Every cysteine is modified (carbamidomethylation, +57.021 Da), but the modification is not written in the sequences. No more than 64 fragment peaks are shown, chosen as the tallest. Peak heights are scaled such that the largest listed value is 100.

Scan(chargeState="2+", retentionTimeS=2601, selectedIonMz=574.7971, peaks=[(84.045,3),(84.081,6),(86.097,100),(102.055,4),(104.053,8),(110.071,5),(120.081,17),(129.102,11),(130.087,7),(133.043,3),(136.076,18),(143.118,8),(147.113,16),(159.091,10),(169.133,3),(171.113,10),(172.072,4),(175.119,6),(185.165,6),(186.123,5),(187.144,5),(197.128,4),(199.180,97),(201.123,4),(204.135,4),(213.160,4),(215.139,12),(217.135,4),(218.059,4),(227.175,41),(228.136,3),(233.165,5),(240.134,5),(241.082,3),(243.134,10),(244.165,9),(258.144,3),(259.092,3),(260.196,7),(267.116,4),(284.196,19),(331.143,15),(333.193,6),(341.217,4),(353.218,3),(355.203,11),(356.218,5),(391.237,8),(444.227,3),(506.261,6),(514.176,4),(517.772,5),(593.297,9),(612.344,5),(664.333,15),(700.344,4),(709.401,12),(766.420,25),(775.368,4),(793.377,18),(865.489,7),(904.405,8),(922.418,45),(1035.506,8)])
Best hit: LLEEASDMLK, 99%
Modified residues: none; Elemental formula: C49H85N11O18S; Precursor error: +0.1 ppm; Bonds covered: 9 of 9; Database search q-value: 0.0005
Assigned peaks: 84.05 imm. E-H2O, 84.08 imm. K-NH3, 86.10 imm. L/I, 102.06 imm. E, 104.05 imm. M, 129.10 y1-H2O, 130.09 y1-NH3, 147.11 y1, 199.18 a2, 215.14 internal-LE-CO, 227.18 b2, 241.08 internal-EE-H2O, 243.13 internal-LE, 259.09 internal-EE, 260.20 y2, 356.22 b3, 391.24 y3, 506.26 y4, 593.30 y5, 664.33 y6, 775.37 y7-H2O, 793.38 y7, 904.41 y8-H2O, 922.42 y8, 1035.51 y9

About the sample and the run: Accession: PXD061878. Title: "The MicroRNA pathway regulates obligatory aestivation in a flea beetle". The specimen is from Psylliodes chrysocephalus. Recorded for this sample: material: whole body, adult females (pool of 4). The enzyme used for digestion was trypsin. Data were collected with HCD fragmentation on Q Exactive.